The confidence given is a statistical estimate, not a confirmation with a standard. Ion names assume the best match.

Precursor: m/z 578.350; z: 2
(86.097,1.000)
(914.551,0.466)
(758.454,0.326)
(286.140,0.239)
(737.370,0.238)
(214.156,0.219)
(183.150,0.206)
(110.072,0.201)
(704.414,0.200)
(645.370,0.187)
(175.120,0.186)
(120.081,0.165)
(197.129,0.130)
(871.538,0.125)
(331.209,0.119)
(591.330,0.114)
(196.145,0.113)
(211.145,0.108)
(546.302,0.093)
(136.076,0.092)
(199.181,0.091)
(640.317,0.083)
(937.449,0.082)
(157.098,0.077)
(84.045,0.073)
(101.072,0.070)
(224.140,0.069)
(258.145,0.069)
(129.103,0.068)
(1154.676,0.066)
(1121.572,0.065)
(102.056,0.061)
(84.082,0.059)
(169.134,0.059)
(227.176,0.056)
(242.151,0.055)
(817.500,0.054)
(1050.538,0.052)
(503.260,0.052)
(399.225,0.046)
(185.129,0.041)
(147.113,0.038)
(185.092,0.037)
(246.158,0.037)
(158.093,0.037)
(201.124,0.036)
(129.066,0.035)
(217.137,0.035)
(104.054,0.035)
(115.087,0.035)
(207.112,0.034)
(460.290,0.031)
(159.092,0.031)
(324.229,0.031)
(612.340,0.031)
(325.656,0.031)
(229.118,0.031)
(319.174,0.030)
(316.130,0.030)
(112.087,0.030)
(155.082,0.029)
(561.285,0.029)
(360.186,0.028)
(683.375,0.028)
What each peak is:
175.120	y1 +R
246.158	y2 +A
460.290	y4 +LT
591.330	y5 +M
704.414	y6 +I
817.500	y7 +I
914.551	y8 +P
242.151	b2 +QL
158.093	y1-NH3
224.140	b2-H2O
101.072	a1
214.156	a2
324.229	internal-LPI
84.045	Q-NH3 immonium
86.097	L/I immonium
104.054	M immonium
112.087	R-NH3 immonium
Rank 1: QLPIIMLTAR - 99%
Modifications: none | Calculated monoisotopic mass: 1154.6846 Da | Share of listed intensity explained: 41% | Bonds covered: 7 of 9 | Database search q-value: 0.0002 | From protein: Transcriptional regulatory protein AfsQ1 (afsQ1, A0ABY3YUP9) | Protein positions: 72-81 | Neutral mass: 1154.685 Da | Residues whose order the peaks leave open: Q1-L2, L7-T8

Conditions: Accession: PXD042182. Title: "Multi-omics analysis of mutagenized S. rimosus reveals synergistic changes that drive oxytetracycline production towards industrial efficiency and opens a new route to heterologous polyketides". The sample was taken from Streptomyces rimosus subsp. rimosus. Conditions of this sample: material: cells. The protease used was trypsin. MS/MS acquired on Q Exactive HF. Where isotope peaks gave a fragment's charge, it was converted to its singly charged m/z.